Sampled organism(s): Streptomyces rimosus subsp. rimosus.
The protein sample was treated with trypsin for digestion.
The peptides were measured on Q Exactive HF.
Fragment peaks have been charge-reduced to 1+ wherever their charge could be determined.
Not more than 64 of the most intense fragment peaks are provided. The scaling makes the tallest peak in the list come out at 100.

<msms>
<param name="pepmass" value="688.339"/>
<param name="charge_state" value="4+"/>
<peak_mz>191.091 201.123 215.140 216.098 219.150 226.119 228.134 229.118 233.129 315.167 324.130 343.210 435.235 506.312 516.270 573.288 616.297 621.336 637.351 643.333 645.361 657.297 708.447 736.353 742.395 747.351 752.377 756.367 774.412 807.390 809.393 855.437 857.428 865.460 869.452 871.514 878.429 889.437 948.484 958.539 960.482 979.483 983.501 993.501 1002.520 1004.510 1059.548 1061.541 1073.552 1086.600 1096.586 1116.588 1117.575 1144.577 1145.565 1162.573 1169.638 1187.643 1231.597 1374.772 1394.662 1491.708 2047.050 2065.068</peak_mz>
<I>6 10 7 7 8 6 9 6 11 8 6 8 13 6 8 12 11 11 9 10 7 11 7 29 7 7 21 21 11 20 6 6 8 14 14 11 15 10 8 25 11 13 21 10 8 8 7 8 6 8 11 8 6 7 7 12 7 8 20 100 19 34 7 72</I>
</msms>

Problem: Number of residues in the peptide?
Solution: The peptide is 24 residues long.

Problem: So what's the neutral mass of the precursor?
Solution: Taking the proton mass 1.00728 off the m/z and then multiplying by 4 gives 2749.327 Da.

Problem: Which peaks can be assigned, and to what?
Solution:
435.235 → y3
621.336 → y5
752.377 → y6
865.460 → y7
1002.520 → y8
1059.548 → y9
1231.597 → y11
616.297 → y11²⁺
1394.662 → y12
1491.708 → y13
855.437 → y22³⁺
324.130 → b3
657.297 → b6
756.367 → b7
869.452 → b8
983.501 → b9
1096.586 → b10
809.393 → b14-NH3²⁺

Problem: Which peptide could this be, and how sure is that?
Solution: GEHVYAVLNLYPYN[Deamidated]GGHLMSVPYR, probability 95%

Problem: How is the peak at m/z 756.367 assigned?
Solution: mz=756.367; ion=b7; description=the first 7 residues (GEHVYAV), charge 1+

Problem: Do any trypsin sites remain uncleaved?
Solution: The peptide contains none.